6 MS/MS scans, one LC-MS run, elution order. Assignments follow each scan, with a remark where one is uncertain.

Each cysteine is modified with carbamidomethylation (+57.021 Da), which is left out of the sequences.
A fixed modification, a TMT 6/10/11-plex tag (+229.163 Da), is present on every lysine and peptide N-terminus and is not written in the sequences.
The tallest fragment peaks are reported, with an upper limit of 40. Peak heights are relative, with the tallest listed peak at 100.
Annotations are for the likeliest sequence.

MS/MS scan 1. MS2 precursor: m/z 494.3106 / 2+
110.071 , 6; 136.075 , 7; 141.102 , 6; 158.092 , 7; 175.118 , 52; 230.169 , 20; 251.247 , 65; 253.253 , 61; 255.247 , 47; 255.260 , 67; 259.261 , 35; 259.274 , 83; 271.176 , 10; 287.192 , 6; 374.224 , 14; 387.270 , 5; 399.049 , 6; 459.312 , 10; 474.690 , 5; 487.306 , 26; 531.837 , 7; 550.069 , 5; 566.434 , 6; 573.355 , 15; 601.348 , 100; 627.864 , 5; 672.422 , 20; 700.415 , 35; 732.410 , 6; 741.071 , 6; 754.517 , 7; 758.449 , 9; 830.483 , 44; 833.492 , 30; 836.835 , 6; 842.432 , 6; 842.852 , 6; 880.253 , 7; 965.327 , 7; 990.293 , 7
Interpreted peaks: [(158.09, "y1-NH3"), (175.12, "y1"), (230.17, "tag ion"), (271.18, "y2-NH3"), (287.19, "b1"), (374.22, "b2"), (387.27, "y3"), (459.31, "a3"), (487.31, "b3"), (573.36, "a4"), (601.35, "b4"), (672.42, "a5"), (700.42, "b5")]
Possible sequences:
1. GSLNVIR: very likely
Protein: Uncharacterized protein (MGAL_10B032349, A0A8B6FAJ5) | Residues the ladder does not order: none

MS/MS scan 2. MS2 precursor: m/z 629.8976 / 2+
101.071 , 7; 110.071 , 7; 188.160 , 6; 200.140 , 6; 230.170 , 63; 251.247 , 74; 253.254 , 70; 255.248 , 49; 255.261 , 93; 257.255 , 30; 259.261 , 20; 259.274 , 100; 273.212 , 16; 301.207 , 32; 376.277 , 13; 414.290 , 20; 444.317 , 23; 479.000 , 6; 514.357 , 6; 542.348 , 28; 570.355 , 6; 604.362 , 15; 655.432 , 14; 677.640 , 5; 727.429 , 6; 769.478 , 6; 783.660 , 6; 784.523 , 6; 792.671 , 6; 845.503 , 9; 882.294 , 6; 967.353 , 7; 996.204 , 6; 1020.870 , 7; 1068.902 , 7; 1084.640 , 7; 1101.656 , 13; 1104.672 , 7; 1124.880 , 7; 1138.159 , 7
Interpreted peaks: [(101.07, "imm Q"), (230.17, "tag ion"), (273.21, "a1"), (301.21, "b1"), (376.28, "y1"), (414.29, "b2"), (514.36, "a3"), (542.35, "b3"), (604.36, "y3"), (655.43, "b4"), (769.48, "b5"), (845.50, "y5")]
Possible sequences:
1. ALQINNK: very likely
Protein: Leucine-rich repeat-containing protein 16 (MGAL_10B003826, A0A8B6BI20) | Residues the ladder does not order: none

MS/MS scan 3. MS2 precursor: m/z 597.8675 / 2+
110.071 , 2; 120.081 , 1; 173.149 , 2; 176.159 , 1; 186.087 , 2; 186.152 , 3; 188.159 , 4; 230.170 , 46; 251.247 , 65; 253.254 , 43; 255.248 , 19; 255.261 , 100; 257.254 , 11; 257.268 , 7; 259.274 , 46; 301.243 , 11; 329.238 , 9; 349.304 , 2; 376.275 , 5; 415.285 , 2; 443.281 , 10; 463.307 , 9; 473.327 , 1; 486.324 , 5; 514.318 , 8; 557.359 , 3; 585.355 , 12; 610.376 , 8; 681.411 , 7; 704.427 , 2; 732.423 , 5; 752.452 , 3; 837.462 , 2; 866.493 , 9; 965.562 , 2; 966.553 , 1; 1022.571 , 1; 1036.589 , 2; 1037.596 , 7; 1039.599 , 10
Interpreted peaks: no ion series assigned
Possible sequences: no reliable match

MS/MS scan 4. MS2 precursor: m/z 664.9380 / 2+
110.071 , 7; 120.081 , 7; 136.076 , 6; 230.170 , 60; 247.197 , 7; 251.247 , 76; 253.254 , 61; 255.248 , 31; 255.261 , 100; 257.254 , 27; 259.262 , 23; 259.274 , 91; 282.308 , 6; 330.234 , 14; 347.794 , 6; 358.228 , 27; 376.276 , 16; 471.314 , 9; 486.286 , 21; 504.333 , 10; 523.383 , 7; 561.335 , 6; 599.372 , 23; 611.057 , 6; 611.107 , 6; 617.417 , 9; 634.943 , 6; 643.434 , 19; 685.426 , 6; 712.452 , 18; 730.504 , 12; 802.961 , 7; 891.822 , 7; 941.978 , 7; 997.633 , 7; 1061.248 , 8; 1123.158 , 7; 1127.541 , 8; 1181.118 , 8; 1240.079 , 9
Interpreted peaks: [(230.17, "tag ion"), (330.23, "a1"), (358.23, "b1"), (376.28, "y1"), (486.29, "b2"), (504.33, "y2"), (599.37, "b3"), (617.42, "y3"), (712.45, "b4"), (730.50, "y4")]
Possible sequences:
1. QQIILQK: very likely
Residues the ladder does not order: none

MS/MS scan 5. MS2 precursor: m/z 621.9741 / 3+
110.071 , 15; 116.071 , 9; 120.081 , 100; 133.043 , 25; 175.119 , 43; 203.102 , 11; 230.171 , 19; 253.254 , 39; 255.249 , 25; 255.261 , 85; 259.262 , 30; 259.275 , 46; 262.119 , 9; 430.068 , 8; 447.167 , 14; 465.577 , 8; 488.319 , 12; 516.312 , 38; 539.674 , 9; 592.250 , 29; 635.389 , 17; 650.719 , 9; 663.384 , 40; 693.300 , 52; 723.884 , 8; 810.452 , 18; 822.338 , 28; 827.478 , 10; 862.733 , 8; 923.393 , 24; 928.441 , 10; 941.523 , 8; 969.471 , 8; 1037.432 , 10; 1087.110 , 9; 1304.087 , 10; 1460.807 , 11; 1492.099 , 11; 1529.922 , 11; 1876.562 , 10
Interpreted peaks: [(120.08, "imm F"), (133.04, "imm C(cam)"), (175.12, "y1"), (230.17, "tag ion"), (262.12, "internal-FN"), (447.17, "y3-NH3"), (516.31, "b2-NH3"), (592.25, "y5"), (663.38, "b3-NH3"), (693.30, "y6"), (810.45, "b4-NH3"), (822.34, "y7"), (827.48, "b4"), (923.39, "y8"), (941.52, "b5"), (1037.43, "y9")]
Possible sequences:
1. RFFFNTETGACER: very likely
Protein: BPTI/Kunitz inhibitor domain-containing protein (MGAL_10B017983, A0A8B6HLE6) | Residues the ladder does not order: R1-F4, G9-E12

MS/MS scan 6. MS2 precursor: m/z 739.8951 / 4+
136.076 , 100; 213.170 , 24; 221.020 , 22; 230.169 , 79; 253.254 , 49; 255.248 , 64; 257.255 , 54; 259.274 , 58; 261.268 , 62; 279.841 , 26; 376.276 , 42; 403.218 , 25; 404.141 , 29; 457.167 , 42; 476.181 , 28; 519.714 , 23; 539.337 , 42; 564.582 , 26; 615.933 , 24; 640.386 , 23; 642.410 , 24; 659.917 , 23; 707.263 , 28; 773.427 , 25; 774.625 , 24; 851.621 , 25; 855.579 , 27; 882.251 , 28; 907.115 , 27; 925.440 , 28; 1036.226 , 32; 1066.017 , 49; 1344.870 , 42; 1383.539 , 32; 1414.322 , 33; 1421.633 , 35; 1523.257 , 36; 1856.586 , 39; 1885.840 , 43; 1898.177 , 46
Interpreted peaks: no ion series assigned
Possible sequences: no confident match

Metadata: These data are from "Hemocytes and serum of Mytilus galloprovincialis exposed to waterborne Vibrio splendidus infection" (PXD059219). Species sampled: Mytilus galloprovincialis. The proteins underwent trypsin digestion. The instrument in this experiment was LTQ Orbitrap Elite.